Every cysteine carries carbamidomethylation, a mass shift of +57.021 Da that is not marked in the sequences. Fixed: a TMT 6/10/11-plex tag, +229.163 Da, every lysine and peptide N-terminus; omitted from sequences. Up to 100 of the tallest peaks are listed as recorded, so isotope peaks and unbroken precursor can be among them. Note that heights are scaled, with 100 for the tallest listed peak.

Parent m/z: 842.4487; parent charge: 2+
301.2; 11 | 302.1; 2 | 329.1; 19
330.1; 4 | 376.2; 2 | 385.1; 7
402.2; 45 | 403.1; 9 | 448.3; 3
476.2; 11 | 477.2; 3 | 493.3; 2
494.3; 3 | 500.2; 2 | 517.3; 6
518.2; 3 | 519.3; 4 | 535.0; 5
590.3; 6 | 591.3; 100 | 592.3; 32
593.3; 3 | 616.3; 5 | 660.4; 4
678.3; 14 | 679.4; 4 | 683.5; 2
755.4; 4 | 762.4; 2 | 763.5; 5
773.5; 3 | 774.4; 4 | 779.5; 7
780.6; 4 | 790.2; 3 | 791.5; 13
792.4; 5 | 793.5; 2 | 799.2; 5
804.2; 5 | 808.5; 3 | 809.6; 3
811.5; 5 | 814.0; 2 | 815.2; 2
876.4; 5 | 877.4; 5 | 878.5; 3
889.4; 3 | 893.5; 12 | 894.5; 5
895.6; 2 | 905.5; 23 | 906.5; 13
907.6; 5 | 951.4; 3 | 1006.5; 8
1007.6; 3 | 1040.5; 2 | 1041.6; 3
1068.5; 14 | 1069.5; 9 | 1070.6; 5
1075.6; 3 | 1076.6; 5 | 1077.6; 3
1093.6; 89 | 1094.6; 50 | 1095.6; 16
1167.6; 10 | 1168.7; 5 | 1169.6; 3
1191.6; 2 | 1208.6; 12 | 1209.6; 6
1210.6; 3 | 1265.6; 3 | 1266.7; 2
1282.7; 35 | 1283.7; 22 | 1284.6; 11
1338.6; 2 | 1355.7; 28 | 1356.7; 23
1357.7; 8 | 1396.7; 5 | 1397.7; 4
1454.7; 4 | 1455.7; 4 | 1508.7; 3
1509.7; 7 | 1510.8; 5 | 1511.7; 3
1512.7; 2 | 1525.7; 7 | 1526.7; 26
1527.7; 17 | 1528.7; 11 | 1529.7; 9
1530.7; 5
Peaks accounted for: y3 (402.2), y4 (517.3), y5 (616.3), y6 (779.5), y7 (893.5), y8 (1006.5), y9 (1093.6), y10 (1208.6), y11 (1355.7), b1 (329.1), b2 (476.2), b3 (591.3), b5 (791.5), b6 (905.5), b7 (1068.5), b8 (1167.6), b9 (1282.7), b10 (1396.7), b11 (1509.7), y4-NH3 (500.2), y6-NH3 (762.4), y7-NH3 (876.4), y9-H2O (1075.6), y9-NH3 (1076.6), y10-NH3 (1191.6), y11-NH3 (1338.6), b4-H2O (660.4), b5-H2O (773.5), b9-NH3 (1265.6), a1 (301.2), a2 (448.3), a5 (763.5), a7 (1040.5), b4 or y11++ (678.3), y3 M+1 (403.1), b2 M+1 (477.2), y4 M+1 (518.2), b3 M+1 (592.3), y6 M+1 (780.6), b5 M+1 (792.4), y7 M+1 (894.5), b6 M+1 (906.5), y8 M+1 (1007.6), b7 M+1 (1069.5), y9-NH3 M+1 (1077.6), y9 M+1 (1094.6), b8 M+1 (1168.7), y10 M+1 (1209.6), b9-NH3 M+1 (1266.7), b9 M+1 (1283.7), y11 M+1 (1356.7), b10 M+1 (1397.7), b11 M+1 (1510.8)
First choice: VFDSLNYVDNLR, confident
Molecular formula: C73[13C]4H119N18[15N]O23 | Explained intensity: 75% | Backbone bonds with an ion: 11 of 11 | Measured neutral mass: 1682.883 Da | Residues whose order the peaks leave open: none

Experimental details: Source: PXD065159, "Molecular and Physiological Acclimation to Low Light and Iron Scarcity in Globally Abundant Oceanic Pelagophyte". Source organism: Pelagomonas calceolata. Recorded for this sample: strain: CCMP1756; material: cells; medium: Aquil synthetic seawater; mixed conditions: iron replete, deplete and resupply at high and low light, day and night, plus pooled reference; fraction: 3. The proteins had been digested by trypsin. Fragmentation: CID; instrument: LTQ Orbitrap Velos. Fragment m/z values are accurate only to about 0.5.